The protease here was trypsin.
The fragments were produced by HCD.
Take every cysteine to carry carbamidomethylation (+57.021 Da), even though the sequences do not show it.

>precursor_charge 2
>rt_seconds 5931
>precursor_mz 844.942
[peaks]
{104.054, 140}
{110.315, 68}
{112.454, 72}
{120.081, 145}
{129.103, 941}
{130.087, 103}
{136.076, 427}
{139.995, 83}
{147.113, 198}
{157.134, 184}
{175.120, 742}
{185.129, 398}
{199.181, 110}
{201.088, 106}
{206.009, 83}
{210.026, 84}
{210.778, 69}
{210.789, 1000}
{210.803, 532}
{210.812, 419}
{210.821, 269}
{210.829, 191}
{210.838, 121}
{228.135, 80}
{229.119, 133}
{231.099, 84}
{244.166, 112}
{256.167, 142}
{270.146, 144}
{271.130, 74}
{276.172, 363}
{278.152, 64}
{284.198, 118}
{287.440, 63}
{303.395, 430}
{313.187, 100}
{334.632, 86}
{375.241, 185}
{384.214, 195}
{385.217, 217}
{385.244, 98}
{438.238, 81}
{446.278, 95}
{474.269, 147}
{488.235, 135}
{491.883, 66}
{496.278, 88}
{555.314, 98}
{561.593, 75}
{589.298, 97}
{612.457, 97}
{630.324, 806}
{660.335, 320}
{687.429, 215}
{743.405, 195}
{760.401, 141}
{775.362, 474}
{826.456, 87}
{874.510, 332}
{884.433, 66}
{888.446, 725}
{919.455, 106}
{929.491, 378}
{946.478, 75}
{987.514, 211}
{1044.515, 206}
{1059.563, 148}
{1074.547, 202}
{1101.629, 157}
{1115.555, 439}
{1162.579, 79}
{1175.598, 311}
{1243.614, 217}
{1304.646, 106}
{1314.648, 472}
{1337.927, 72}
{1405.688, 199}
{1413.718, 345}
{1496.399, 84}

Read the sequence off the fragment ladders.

The precursor ion (m/z 844.942, charge 2+) has a neutral mass of 1687.869 Da.

The y series is read from the C-terminus and starts from water plus a proton (19.018):
y1 175.120: +156.102 = R
y ion 630.324: +455.204 = an unresolved gap
y ion 743.405: +113.081 = L/I
y ion 929.491: +186.086 = W
y ion 1044.515: +115.024 = D
y ion 1115.555: +71.040 = A
y ion 1243.614: +128.059 = Q
y ion 1314.648: +71.034 = A
End of the y ladder to MH+: 374.23 = an unresolved gap

b series, N-terminal residue first, counted from a proton (1.007):
b2 276.172: +275.165 = maybe F + K; order not shown
b3 375.241: +99.069 = V
b4 446.278: +71.037 = A
b ion 760.401: +314.123 = maybe Q + W; order not shown
b ion 946.478: +186.077 = W
b ion 1059.563: +113.085 = L/I
b ion 1413.718: +354.155 = an unresolved gap
Last b -> MH+ - H2O (whole peptide): 257.15 = maybe E + K, or R + T; order not shown

Between the cleavages of b 1413.718 and y 175.120, by the precursor mass: 101.05 = T

These steps get as far as [275.165 Da]VAQADWL[354.155 Da]TR, leaving the gaps open. Leu and Ile weigh the same, so both are written L.

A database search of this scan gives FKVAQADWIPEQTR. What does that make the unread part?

275.165 Da is FK, whose residues add up to 275.163.
354.155 Da is PEQ, whose residues add up to 354.154.
Peptide mass: 1687.868 Da (calculated).

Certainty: 95%
Ions assigned: immonium F = 120.081 | y1 = 175.120 | b2 = 276.172 | b3 = 375.241 | b4 = 446.278 | y5 = 630.324 | y6 = 743.405 | b7 = 760.401 | y7 = 929.491 | b8 = 946.478 | y8 = 1044.515 | b9 = 1059.563 | y9 = 1115.555 | y10 = 1243.614 | y11 = 1314.648 | b12 = 1413.718